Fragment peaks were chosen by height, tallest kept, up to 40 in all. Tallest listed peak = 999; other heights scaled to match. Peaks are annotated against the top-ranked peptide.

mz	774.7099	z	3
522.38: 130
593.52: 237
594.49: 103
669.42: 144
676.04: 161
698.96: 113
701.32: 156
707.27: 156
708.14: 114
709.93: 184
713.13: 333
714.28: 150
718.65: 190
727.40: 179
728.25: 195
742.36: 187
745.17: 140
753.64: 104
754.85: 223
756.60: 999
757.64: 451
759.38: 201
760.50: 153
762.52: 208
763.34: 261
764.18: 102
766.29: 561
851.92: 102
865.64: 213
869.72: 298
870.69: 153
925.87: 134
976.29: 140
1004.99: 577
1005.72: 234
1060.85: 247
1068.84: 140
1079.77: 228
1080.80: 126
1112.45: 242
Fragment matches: 522.38: y4 | 593.52: y5 | 594.49: y5 isotope | 713.13: y18 3+ | 718.65: y12 2+ or b13-H2O 2+ | 727.40: b13 2+ | 756.60: y6 | 757.64: y6 isotope | 766.29: y13-H2O 2+ | 865.64: b15 2+ | 869.72: y7 | 870.69: y7 isotope | 925.87: y15 2+ | 976.29: y16 2+ | 1068.84: y18 2+ | 1079.77: y9-NH3 | 1080.80: y9-NH3 isotope | 1112.45: y19 2+
Matches:
1) VSQGTDWLDHSNLLYAFEAR, 90%
PTMs: none | Matched intensity: 54% | Bond coverage: 8 of 19 | Measured neutral mass: 2321.108 Da

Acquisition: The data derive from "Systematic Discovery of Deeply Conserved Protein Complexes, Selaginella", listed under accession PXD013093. Sample origin: Selaginella moellendorffii. Sample conditions: run type: fraction series; material: green tissue; extract: native protein extract, size exclusion chromatography; fraction: SEC fraction 30. The proteins were cleaved with trypsin. The instrument in this experiment was Orbitrap Fusion Lumos. Fragments were measured at unit resolution, so match them within 0.5 m/z.